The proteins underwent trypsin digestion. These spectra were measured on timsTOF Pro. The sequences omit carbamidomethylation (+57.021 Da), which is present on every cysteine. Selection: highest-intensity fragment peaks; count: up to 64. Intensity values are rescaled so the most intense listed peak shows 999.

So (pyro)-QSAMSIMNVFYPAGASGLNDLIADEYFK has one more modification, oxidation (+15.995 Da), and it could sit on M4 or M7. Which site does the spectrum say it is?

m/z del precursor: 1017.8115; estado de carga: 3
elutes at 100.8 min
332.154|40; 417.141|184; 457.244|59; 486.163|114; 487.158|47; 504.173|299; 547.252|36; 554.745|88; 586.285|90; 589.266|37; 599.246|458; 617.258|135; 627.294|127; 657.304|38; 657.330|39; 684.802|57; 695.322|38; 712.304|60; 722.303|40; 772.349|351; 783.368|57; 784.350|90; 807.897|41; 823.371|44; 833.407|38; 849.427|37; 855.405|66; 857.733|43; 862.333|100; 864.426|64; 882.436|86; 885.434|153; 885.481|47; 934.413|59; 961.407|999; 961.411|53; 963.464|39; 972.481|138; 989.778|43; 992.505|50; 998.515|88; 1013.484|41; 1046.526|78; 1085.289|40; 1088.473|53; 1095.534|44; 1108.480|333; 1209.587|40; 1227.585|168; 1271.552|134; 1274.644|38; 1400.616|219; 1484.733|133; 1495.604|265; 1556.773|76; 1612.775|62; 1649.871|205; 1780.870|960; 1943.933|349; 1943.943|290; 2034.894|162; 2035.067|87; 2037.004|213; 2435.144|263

The peptide is (pyro)-QSAM(ox)SIMNVFYPAGASGLNDLIADEYFK; the site is M4. The signal assigned to b4 at 417.141, b5 at 504.173 and y22 at 2435.144 is compatible with M4 and not with M7.

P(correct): 0.99
Fragment assignments: 417.141 is b4 | 457.244 is y3 | 486.163 is b5-18 | 504.173 is b5 | 586.285 is y4 | 589.266 is a6 | 599.246 is b6-18 | 617.258 is b6 | 772.349 is y6 | 833.407 is y16-18^2 | 862.333 is b8 | 882.436 is y17-17^2 | 885.434 is y7 | 961.411 is b9 | 963.464 is y18-18^2 | 972.481 is y18^2 | 998.515 is y8 | 1095.534 is y20^2 | 1108.480 is b10 | 1209.587 is y10-18 | 1227.585 is y10 | 1271.552 is b11 | 1274.644 is y23^2 | 1484.733 is y13 | 1612.775 is y15 | 1780.870 is y17 | 1943.943 is y18 | 2435.144 is y22